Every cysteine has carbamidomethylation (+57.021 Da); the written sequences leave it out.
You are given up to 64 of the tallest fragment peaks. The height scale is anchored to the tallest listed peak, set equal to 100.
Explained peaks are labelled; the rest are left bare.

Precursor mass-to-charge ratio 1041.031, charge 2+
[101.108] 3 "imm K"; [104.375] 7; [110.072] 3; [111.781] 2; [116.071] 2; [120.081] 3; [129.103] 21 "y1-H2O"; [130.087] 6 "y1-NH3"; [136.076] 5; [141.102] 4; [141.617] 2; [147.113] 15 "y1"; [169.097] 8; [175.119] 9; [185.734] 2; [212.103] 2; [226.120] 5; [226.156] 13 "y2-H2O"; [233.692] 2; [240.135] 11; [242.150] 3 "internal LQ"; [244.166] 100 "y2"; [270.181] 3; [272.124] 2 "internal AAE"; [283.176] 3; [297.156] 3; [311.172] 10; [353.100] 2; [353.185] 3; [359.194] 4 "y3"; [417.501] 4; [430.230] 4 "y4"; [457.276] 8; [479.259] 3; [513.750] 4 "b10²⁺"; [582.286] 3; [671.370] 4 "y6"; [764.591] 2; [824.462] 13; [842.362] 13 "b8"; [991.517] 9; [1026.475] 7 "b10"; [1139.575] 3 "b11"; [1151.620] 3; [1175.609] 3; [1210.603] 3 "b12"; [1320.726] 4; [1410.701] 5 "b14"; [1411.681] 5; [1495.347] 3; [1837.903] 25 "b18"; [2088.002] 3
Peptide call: RGGTPEEDLALAAELQADPK
Estimated probability: 90%
Modified residues: none | Molecular formula: C88H145N25O33 | Calculated monoisotopic mass: 2080.0437 Da | Share of listed intensity explained: 61% | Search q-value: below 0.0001 | Protein match: Anthranilate synthase component 1 (trpE, A0ABR4RLE2) | Position in protein: 323-342 | Residues the ladder does not order: R1-D8, L9-A10, A13-E14, L15-Q16

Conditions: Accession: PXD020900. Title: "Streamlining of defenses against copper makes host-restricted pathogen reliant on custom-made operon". The sample analysed here came from Bordetella bronchiseptica. The sample: material: cells; medium: Stainer-Scholte medium. Digestion was done with trypsin. Measured on Q Exactive.